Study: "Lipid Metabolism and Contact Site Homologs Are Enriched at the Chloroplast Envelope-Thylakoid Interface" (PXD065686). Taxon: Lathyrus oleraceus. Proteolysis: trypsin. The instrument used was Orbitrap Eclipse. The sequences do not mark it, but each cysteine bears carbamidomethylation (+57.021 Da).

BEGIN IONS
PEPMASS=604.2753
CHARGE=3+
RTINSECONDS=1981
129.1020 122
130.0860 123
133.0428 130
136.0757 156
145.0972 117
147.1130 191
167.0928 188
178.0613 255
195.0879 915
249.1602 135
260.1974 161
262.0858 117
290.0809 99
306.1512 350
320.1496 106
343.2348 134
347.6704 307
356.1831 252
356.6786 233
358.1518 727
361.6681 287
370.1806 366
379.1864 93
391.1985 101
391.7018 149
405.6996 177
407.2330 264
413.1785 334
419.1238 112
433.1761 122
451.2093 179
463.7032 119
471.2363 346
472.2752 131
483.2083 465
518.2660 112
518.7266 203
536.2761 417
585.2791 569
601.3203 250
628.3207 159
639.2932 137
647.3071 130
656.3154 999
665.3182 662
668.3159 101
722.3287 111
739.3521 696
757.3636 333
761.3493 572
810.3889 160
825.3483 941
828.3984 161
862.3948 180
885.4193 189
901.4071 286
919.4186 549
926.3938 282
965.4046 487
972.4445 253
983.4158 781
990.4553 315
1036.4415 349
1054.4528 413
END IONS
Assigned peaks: 147.1130 y1 +K, 260.1974 y2 +L, 407.2330 y3 +M(ox), 536.2761 y4 +E, 665.3182 y5 +E, 825.3483 y6 +C, 413.1785 y6 2+, 926.3938 y7 +T, 463.7032 y7 2+, 983.4158 y8 +G, 1054.4528 y9 +A, 195.0879 b2 +GH, 358.1518 b3 +Y, 471.2363 b4 +L, 585.2791 b5 +N, 656.3154 b6 +A, 757.3636 b7 +T, 379.1864 b7 2+, 828.3984 b8 +A, 885.4193 b9 +G, 129.1020 y1-H2O, 130.0860 y1-NH3, 343.2348 y3-CH4SO, 472.2752 y4-CH4SO, 518.2660 y4-H2O, 601.3203 y5-CH4SO, 647.3071 y5-H2O, 761.3493 y6-CH4SO, 862.3948 y7-CH4SO, 919.4186 y8-CH4SO, 965.4046 y8-H2O, 483.2083 y8-H2O 2+, 990.4553 y9-CH4SO, 1036.4415 y9-H2O, 518.7266 y9-H2O 2+, 639.2932 b6-NH3, 320.1496 b6-NH3 2+, 739.3521 b7-H2O, 370.1806 b7-H2O 2+, 810.3889 b8-H2O, 405.6996 b8-H2O 2+, 167.0928 a2, 628.3207 a6, 262.0858 TC internal, 290.0809 CE internal, 391.1985 YLN internal, 419.1238 CEE internal, 133.0428 Imm-C(cam), 136.0757 Imm-Y
Likeliest peptide: GHYLNATAGTCEEM(ox)LK
Estimated confidence: 99%
Modifications: oxidation on M14; Precursor mass error: +0.8 ppm; Observed mass: 1809.804 Da